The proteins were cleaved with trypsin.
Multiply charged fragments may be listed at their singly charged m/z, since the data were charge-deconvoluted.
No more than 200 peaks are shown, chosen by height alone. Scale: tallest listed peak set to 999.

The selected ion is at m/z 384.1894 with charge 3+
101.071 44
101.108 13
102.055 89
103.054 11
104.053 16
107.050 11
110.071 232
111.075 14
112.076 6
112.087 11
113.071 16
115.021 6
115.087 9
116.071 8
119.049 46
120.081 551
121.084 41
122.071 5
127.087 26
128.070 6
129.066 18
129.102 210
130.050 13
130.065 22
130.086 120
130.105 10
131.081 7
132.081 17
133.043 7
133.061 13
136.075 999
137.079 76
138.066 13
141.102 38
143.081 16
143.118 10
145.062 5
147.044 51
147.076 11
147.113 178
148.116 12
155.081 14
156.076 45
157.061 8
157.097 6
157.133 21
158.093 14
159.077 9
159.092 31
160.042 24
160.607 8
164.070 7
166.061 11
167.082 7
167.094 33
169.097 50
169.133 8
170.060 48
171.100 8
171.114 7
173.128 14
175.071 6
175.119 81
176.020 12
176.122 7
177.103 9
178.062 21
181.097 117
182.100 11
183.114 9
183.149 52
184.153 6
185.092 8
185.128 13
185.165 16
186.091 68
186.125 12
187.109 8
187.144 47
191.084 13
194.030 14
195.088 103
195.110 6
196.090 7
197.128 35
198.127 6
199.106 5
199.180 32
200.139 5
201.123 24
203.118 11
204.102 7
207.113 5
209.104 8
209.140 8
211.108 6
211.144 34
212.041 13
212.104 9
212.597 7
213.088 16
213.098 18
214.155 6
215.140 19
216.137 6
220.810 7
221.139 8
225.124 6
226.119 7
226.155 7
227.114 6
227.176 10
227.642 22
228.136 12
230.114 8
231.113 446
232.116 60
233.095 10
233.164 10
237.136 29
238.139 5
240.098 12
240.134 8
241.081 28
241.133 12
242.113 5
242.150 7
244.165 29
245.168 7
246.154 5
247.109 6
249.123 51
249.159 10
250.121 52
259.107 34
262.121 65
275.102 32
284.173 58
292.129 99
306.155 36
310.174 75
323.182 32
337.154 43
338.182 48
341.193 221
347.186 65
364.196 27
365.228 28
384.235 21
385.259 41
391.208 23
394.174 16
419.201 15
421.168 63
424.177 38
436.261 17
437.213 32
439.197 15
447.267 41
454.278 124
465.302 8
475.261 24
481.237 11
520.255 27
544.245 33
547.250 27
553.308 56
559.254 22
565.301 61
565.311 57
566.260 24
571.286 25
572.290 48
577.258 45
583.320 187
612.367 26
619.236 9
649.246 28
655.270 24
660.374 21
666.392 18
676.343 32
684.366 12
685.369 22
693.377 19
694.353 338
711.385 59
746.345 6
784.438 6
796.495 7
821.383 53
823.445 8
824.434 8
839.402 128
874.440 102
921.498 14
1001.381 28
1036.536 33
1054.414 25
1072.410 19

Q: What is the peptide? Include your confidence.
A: EFYQEIGHK [secure]

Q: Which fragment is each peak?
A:
mz,ion
101.071,imm. Q
101.108,imm. K
102.055,a1
110.071,imm. H
111.075,imm. H isotope
120.081,imm. F
121.084,imm. F isotope
129.102,y1-H2O
130.086,y1-NH3
136.075,imm. Y
137.079,imm. Y isotope
143.118,internal IG-CO
147.113,y1
148.116,y1 isotope
167.094,internal GH-CO
171.100,y3++
171.114,internal IG
195.088,internal GH
196.090,internal GH isotope
227.642,y4++
249.123,a2
259.107,b2-H2O
284.173,y2
292.129,internal YQ
323.182,y3-H2O
341.193,y3
347.186,y6-H2O++
437.213,internal EIGH
439.197,internal FYQ
454.278,y4
565.311,y5-H2O
583.320,y5
693.377,y6-H2O
694.353,y6-NH3
711.385,y6
874.440,y7

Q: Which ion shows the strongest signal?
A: m/z 136.075: imm. Y, the immonium ion of tyrosine.